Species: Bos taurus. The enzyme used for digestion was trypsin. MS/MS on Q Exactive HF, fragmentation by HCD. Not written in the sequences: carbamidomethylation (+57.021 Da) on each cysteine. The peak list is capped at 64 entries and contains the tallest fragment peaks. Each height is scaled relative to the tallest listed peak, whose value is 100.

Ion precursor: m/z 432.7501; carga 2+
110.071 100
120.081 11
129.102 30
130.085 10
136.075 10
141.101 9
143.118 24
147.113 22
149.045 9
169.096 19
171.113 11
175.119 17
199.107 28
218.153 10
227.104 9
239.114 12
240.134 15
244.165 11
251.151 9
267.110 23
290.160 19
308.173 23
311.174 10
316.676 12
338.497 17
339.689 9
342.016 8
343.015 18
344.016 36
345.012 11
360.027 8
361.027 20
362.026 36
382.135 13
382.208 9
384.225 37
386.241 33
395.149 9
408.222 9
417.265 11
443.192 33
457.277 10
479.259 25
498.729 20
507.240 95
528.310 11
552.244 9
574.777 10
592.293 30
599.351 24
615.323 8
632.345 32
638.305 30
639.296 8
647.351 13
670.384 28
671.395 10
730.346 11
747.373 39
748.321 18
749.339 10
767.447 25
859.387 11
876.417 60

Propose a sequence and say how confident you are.
PPAAAAPAAK (confidence 0.99)

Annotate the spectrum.
129.102 -> y1-H2O | 130.085 -> y1-NH3 | 147.113 -> y1 | 218.153 -> y2 | 384.225 -> y9²⁺ | 386.241 -> y4 | 408.222 -> b5 | 457.277 -> y5 | 479.259 -> b6 | 528.310 -> y6 | 599.351 -> y7 | 647.351 -> b8 | 670.384 -> y8 | 767.447 -> y9

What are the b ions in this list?
b5, b6 and b8.

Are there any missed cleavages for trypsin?
It has none.